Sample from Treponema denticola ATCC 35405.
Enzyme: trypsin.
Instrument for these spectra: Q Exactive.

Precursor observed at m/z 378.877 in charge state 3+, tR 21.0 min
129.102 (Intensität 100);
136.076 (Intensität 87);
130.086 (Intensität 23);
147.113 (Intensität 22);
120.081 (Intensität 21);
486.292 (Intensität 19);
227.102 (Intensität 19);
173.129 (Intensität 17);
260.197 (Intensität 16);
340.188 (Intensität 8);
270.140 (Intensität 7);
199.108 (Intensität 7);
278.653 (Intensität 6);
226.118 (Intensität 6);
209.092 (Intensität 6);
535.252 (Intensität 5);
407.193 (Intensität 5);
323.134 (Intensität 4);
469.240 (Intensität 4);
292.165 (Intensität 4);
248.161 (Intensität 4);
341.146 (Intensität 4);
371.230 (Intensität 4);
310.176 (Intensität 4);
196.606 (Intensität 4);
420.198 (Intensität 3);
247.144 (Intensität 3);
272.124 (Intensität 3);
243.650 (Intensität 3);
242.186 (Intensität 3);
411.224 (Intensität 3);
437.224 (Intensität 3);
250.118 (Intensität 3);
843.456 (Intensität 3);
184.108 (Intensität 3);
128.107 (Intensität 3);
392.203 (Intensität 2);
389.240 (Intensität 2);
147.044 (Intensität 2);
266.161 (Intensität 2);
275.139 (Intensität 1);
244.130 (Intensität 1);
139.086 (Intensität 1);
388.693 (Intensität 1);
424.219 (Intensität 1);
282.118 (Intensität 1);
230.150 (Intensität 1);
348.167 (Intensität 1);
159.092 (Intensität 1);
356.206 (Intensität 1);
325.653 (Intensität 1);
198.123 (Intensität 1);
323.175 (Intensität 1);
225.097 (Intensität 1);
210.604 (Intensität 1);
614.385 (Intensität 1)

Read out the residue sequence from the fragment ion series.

Precursor: m/z 378.877; charge: 3+; neutral mass: 1133.609 Da.

y series, C-terminal residue first, counted from water plus a proton (19.018):
y1 147.113: +128.095 = K
y2 260.197: +113.084 = L/I
y3 389.240: +129.043 = E
y4 486.292: +97.052 = P
y5 614.385: +128.093 = K
y7 843.456: +229.071 = a gap, perhaps D + N
Subtract the last y ion from the whole peptide (MH+): 291.16 = a gap, perhaps K + Y

b series | from N-terminus | start H+ (1.007):
b2 292.165: +291.158 = a gap, perhaps K + Y
b3 407.193: +115.028 = D

The complement of y 614.385 lies 114.05 from b 407.193: N

From these steps alone: <gap 291.158>DNKPELK. Read L as L or I.

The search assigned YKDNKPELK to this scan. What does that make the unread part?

Gap 291.158 -> YK (291.158)
Calculated mass 1133.608 Da; observed 1133.609 Da.

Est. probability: 0.99
Interpreted peaks:
* 147.113 = y1+
* 260.197 = y2+
* 389.240 = y3+
* 486.292 = y4+
* 243.650 = y4++
* 614.385 = y5+
* 843.456 = y7+
* 292.165 = b2+
* 407.193 = b3+
* 129.102 = y1-H2O+
* 130.086 = y1-NH3+
* 242.186 = y2-H2O+
* 371.230 = y3-H2O+
* 356.206 = y6-NH3++
* 275.139 = b2-NH3+
* 199.108 = PE-CO internal
* 209.092 = PE-H2O internal
* 227.102 = PE internal
* 244.130 = KD internal
* 340.188 = PEL internal
* 469.240 = NKPE internal
* 136.076 = imm(Y)